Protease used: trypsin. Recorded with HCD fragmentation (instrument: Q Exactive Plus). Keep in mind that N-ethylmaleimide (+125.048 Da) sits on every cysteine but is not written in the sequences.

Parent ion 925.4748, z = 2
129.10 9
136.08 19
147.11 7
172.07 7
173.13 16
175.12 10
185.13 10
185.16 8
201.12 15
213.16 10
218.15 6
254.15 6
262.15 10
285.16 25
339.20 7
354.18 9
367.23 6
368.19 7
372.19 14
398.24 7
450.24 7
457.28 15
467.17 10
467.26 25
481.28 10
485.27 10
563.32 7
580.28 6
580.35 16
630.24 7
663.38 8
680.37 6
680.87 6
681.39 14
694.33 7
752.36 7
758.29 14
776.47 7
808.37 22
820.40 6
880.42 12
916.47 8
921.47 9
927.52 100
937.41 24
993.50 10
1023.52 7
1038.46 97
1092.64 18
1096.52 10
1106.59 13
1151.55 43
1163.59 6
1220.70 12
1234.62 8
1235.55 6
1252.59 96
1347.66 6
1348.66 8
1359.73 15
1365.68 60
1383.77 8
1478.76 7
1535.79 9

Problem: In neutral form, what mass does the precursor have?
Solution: Take the m/z, subtract 1.00728, multiply what remains by 2, and you get 1848.935 Da.

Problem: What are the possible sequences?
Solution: TVNGLLTITENNNGFSR
Chance of being right: 99%
Next best: -

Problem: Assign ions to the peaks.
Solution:
mz,ion
172.07,NG internal
173.13,a2
175.12,y1
201.12,b2
262.15,y2
285.16,NGL internal
354.18,b4-H2O
372.19,b4
398.24,NGLL internal
457.28,a5
467.26,b5-H2O
485.27,b5
580.28,y5
580.35,b6-H2O
681.39,b7-H2O
694.33,y6
808.37,y7
916.47,parent-H2O^2
937.41,y8
1038.46,y9
1151.55,y10
1252.59,y11
1347.66,y12-H2O
1348.66,y12-NH3
1365.68,y12
1478.76,y13
1535.79,y14

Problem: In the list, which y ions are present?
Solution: y1, y2, y5, y6, y7, y8, y9, y10, y11, y12, y13 and y14.